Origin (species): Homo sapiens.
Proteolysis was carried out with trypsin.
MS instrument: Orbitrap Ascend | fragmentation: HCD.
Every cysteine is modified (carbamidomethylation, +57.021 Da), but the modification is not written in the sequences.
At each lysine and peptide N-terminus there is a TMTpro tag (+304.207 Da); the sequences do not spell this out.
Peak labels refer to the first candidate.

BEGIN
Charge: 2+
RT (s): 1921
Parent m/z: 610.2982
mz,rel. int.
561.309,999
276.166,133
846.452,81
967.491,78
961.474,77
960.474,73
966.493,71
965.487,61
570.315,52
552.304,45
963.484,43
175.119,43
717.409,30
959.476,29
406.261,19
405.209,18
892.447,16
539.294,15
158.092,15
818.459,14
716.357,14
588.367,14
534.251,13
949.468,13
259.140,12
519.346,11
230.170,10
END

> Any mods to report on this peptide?
Yes, as follows: phosphorylation on S3.

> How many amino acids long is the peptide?
Number of residues: 7.

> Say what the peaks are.
561.309 (precursor-H3PO4^2), 276.166 (y2), 846.452 (b5-H3PO4), 175.119 (y1), 717.409 (b4-H3PO4), 406.261 (b1), 405.209 (y3), 158.092 (y1-NH3), 716.357 (y6-H3PO4), 588.367 (b3-H3PO4), 534.251 (y4), 259.140 (y2-NH3), 519.346 (b2)

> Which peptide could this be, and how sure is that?
TLS[+79.9663]EETR [99%]